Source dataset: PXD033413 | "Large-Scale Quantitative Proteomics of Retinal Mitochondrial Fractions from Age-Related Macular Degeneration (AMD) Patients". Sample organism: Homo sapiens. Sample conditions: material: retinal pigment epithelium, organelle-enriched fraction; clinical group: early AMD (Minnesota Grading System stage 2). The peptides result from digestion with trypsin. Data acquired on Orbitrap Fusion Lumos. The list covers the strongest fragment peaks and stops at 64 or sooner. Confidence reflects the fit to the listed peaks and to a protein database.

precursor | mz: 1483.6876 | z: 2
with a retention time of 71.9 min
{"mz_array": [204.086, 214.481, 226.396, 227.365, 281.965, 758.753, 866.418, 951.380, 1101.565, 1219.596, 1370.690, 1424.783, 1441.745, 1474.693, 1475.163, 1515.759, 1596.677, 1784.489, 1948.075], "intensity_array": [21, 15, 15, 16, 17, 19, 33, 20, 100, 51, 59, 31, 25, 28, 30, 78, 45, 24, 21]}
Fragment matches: 1101.57 y9, 1370.69 y12, 1441.75 y13, 951.38 b8, 1596.68 b14, 1474.69 p-H2O++, 1475.16 p-NH3++
Shortlist:
1) MPTFESEETKDTEAPTAPQNSQLTWK - 0.60